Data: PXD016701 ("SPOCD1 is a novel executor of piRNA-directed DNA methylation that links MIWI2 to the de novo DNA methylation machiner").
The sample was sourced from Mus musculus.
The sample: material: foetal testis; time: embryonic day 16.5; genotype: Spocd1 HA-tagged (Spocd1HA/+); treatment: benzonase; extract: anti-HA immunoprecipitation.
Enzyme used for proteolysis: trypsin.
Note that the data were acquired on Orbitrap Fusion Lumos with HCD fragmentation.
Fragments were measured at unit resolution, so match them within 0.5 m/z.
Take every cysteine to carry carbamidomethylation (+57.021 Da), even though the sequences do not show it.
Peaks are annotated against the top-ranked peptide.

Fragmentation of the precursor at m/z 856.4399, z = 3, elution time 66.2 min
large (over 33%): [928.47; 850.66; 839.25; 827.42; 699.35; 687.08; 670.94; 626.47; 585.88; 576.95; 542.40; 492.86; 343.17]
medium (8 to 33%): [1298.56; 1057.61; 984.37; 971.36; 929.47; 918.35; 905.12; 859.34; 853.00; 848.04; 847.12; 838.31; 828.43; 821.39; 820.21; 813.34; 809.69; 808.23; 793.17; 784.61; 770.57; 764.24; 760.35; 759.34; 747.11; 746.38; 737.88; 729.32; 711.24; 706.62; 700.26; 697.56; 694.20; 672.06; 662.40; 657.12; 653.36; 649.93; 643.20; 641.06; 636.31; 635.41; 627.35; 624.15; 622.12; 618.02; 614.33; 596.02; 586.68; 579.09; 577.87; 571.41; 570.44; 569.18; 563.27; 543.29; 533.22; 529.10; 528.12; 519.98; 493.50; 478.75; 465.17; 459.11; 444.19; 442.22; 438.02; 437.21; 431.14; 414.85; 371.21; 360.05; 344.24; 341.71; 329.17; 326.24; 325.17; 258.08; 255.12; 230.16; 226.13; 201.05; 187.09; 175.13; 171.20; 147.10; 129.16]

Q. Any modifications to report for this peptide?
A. None.

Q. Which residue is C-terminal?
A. R = arginine.

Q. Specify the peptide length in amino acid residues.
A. Residues: 24.

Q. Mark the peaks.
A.
699.35: y6
670.94: b13^2
492.86: b9^2
850.66: parent-18^3
585.88: b11^2
928.47: y8
343.17: y3
827.42: y7
542.40: b10^2
626.47: b12-18^2
700.26: y6 13C
579.09: y10^2
706.62: b14^2
759.34: b7
838.31: b8-18
828.43: y7 13C
984.37: b9
614.33: y11^2
649.93: y12^2
570.44: y5
635.41: b12^2
929.47: y8 13C
905.12: y17^2
325.17: y3-18
175.13: y1
442.22: y4
1057.61: y9
760.35: b7 13C

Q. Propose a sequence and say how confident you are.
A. SEDRPSSPQVSVAAVETKEQVPAR, 99%

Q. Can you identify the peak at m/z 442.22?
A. The ion observed at m/z 442.22 is y4. It represents the last 4 residues (VPAR), charge 1+.